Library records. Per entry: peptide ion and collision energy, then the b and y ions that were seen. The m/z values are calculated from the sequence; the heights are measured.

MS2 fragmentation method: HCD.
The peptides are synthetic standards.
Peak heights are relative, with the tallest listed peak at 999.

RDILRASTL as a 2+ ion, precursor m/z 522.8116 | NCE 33
* (132.102,480) [y(1)]
* (233.150,559) [y(2)]
* (272.135,709) [b(2)]
* (320.182,50) [y(3)]
* (327.706,649) [b(5)²⁺]
* (363.224,150) [b(6)²⁺]
* (385.219,220) [b(3)]
* (406.741,330) [b(7)²⁺]
* (444.761,50) [y(8)²⁺]
* (457.264,519) [b(8)²⁺]
* (498.303,400) [b(4)]
* (547.320,150) [y(5)]
* (660.404,410) [y(6)]
* (773.488,999) [y(7)]
* (888.515,659) [y(8)]
* (913.521,80) [b(8)]

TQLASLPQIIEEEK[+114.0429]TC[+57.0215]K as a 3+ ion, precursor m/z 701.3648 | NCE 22
* (147.113,50) [y(1)]
* (230.114,679) [b(2)]
* (343.198,220) [b(3)]
* (408.191,30) [y(3)]
* (414.235,80) [b(4)]
* (575.774,30) [y(8)²⁺]
* (614.351,40) [b(6)]
* (650.329,40) [y(4)]
* (696.345,210) [y(10)²⁺]
* (744.872,519) [y(11)²⁺]
* (779.372,70) [y(5)]
* (801.414,80) [y(12)²⁺]
* (839.462,50) [b(8)]
* (844.930,300) [y(13)²⁺]
* (880.448,519) [y(14)²⁺]
* (908.414,60) [y(6)]
* (936.990,999) [y(15)²⁺]
* (952.546,30) [b(9)]
* (978.491,30) [b(16)²⁺]
* (1037.457,120) [y(7)]
* (1150.541,40) [y(8)]
* (1488.736,60) [y(11)]

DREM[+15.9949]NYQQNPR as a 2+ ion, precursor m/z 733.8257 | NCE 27
* (175.119,30) [y(1)]
* (272.135,40) [b(2)]
* (272.172,160) [y(2)]
* (386.215,40) [y(3)]
* (401.178,40) [b(3)]
* (514.273,30) [y(4)]
* (598.262,20) [y(9)²⁺]
* (642.332,50) [y(5)]
* (662.256,20) [b(5)]
* (676.312,999) [y(10)²⁺]
* (805.395,40) [y(6)]
* (825.320,20) [b(6)]
* (919.438,20) [y(7)]
* (953.378,20) [b(7)]
* (1081.437,30) [b(8)]
* (1195.480,60) [b(9)]

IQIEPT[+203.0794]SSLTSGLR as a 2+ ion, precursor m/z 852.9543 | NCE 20
* (175.119,50) [y(1)]
* (242.150,999) [b(2)]
* (345.224,40) [y(3)]
* (355.234,480) [b(3)]
* (432.257,60) [y(4)]
* (484.277,969) [b(4)]
* (533.304,60) [y(5)]
* (611.320,60) [y(10)²⁺]
* (646.388,30) [y(6)]
* (675.841,30) [y(11)²⁺]
* (732.383,130) [y(12)²⁺]
* (733.420,50) [y(7)]
* (796.412,60) [y(13)²⁺]
* (820.452,30) [y(8)]
* (1221.632,619) [y(10)]
* (1350.675,290) [y(11)]
* (1463.759,270) [y(12)]

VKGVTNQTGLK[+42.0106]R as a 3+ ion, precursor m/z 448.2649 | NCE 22
* (175.119,50) [y(1)]
* (228.171,90) [b(2)]
* (229.658,30) [y(3)²⁺]
* (258.169,100) [y(4)²⁺]
* (285.192,10) [b(3)]
* (300.179,60) [b(6)²⁺]
* (308.692,280) [y(5)²⁺]
* (345.224,130) [y(2)]
* (364.208,220) [b(7)²⁺]
* (372.722,50) [y(6)²⁺]
* (384.261,50) [b(4)]
* (414.732,150) [b(8)²⁺]
* (429.743,20) [y(7)²⁺]
* (458.309,130) [y(3)]
* (480.267,50) [y(8)²⁺]
* (485.308,50) [b(5)]
* (515.330,999) [y(4)]
* (558.312,20) [y(10)²⁺]
* (599.351,110) [b(6)]
* (616.378,599) [y(5)]
* (622.359,40) [y(11)²⁺]
* (727.410,160) [b(7)]
* (744.436,30) [y(6)]
* (828.457,20) [b(8)]
* (885.479,10) [b(9)]

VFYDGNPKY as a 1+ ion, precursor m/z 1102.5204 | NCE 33
* (247.144,240) [b(2)]
* (310.176,250) [y(2)]
* (407.229,999) [y(3)]
* (410.207,60) [b(3)]
* (521.272,80) [y(4)]
* (525.234,70) [b(4)]
* (578.293,300) [y(5)]
* (582.256,60) [b(5)]
* (693.320,140) [y(6)]
* (696.299,170) [b(6)]
* (856.384,150) [y(7)]
* (921.446,30) [b(8)]
* (1003.452,60) [y(8)]